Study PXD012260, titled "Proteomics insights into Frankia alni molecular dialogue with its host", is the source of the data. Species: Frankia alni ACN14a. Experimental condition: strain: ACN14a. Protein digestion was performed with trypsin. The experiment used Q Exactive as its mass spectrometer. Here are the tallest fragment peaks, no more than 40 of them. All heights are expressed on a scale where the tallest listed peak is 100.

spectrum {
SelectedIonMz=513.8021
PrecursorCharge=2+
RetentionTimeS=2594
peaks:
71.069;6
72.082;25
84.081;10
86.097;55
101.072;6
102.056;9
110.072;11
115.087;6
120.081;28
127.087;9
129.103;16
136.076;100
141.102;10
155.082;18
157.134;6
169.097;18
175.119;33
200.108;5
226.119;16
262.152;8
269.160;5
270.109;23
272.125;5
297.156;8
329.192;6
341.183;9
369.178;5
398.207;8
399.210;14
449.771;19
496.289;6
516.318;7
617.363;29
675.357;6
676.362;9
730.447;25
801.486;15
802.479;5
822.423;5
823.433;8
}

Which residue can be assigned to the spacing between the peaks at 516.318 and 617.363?
For a gap of 101.045, the match is threonine (T), with residue mass 101.048.

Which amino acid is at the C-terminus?
R = arginine.

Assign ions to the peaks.
86.097  immonium L/I
175.119  y(1)
617.363  y(5)
730.447  y(6)
72.082  immonium V
449.771  y(8)(2+)
226.119  b(3)
801.486  y(7)
102.056  immonium E
297.156  b(4)
516.318  y(4)
101.072  a(2)
269.160  a(4)

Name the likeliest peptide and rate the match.
AGPALTELVR
Assignment confidence: 0.99
Not ruled out: none in contention